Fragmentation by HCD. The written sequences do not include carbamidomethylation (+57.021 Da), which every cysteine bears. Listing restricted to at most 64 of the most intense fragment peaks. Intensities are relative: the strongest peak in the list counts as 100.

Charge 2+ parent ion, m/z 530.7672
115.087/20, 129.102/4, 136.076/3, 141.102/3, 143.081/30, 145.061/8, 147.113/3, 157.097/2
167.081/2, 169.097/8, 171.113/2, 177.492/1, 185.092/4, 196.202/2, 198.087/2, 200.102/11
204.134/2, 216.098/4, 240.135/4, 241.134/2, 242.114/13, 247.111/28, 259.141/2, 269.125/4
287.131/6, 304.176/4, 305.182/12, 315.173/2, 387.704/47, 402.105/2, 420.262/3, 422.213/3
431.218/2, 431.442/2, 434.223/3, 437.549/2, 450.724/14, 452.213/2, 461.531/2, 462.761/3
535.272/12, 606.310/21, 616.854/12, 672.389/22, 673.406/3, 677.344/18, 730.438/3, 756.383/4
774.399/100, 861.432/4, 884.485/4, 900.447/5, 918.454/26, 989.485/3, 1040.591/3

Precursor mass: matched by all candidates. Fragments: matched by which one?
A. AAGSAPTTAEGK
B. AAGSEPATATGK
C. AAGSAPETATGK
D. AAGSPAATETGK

Answer: D
For the b and y ions, the match counts are 12 for A, 12 for B, 13 for C and 16 for D.

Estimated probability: 0.99
Explained peaks:
y(8)	774.399
y(8)^2+	387.704
b(2)	143.081
y(10)	918.454
y(6)	606.310
a(2)	115.087
y(7)	677.344
y(10)-H2O^2+	450.724
int GSP	242.114
y(3)	305.182
y(5)	535.272
b(3)	200.102
int PA	169.097
int GS	145.061
b(4)	287.131
y(10)-H2O	900.447
y(1)-H2O	129.102
y(8)-H2O	756.383
int PAA	240.135
y(9)	861.432
b(4)-H2O	269.125
int SP	185.092
int AGS	216.098
y(11)	989.485
y(4)	434.223
int PA-CO	141.102
y(1)	147.113
y(9)-H2O^2+	422.213
int SP-H2O	167.081
y(2)	204.134
y(9)^2+	431.218
a(4)	259.141
int SP-CO	157.097
int AGS-H2O	198.087